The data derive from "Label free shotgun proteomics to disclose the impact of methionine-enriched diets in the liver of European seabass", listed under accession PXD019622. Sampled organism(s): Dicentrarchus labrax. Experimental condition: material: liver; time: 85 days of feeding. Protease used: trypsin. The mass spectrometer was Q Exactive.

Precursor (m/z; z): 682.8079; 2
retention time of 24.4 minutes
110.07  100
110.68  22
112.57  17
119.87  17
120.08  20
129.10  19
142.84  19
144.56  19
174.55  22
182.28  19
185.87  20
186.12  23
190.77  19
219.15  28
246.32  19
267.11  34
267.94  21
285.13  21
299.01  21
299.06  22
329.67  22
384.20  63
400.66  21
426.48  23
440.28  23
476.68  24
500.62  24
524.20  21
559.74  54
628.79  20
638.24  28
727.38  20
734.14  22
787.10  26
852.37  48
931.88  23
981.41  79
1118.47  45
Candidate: VFHETLNC[+57.0215]C[+57.0215]GK
Certainty: 0.99
Other candidates: none
Calculated mass: 1363.6013 Da
Mass error: -0.0 ppm
Intensity explained: 55%
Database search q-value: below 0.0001
Neutral mass: 1363.601 Da
Residues whose order the peaks leave open: V1-F2, T5-L6, C8-K11
Fragment assignments: y4 = 524.20, y5 = 638.24, y7 = 852.37, y8 = 981.41, y9 = 1118.47, y9^2 = 559.74, b3 = 384.20, b6 = 727.38, y1-H2O = 129.10, y2-H2O = 186.12, a2 = 219.15, int. HE = 267.11, int. FH = 285.13, immonium H = 110.07, immonium F = 120.08